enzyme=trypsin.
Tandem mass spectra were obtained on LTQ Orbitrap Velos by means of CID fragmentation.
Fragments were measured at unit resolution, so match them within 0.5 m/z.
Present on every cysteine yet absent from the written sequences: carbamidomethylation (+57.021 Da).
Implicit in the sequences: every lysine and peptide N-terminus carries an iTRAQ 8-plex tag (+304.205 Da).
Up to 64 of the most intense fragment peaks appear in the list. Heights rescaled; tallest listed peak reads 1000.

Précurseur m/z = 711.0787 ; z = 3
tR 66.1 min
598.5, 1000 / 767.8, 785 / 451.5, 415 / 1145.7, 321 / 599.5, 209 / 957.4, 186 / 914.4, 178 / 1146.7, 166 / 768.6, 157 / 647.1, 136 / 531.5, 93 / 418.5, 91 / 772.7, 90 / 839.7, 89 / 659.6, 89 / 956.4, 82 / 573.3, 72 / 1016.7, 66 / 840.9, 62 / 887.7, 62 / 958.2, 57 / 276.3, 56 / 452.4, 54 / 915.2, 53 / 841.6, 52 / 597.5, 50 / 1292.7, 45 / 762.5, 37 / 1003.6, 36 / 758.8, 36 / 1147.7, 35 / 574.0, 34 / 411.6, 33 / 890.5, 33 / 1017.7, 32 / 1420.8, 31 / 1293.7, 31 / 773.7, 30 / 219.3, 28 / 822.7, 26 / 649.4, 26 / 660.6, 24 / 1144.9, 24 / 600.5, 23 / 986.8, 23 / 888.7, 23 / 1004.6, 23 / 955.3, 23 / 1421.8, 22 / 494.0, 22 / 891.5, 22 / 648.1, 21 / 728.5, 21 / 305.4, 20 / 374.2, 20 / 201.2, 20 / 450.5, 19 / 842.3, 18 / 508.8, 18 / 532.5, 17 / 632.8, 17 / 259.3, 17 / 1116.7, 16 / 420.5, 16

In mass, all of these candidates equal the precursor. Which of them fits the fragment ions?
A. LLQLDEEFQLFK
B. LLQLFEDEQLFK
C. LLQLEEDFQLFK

Select A (LLQLDEEFQLFK).

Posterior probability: 99%
Fragment annotation: b1+ at 418.5 | y1+ at 451.5 | y1+ iso1 at 452.4 | y5++ at 494.0 | b2+ at 531.5 | b2+ iso1 at 532.5 | y2+ at 598.5 | y2+ iso1 at 599.5 | b8++ at 647.1 | b3+ at 659.6 | b3+ iso1 at 660.6 | b10++ at 767.8 | b4+ at 772.7 | b4+ iso1 at 773.7 | y4-NH3+ at 822.7 | y4+ at 839.7 | y4+ iso1 at 840.9 | b5+ at 887.7 | b5+ iso1 at 888.7 | y5+ at 986.8 | b6+ at 1016.7 | b6+ iso1 at 1017.7 | b7+ at 1145.7 | b7+ iso1 at 1146.7 | b9+ at 1420.8 | b9+ iso1 at 1421.8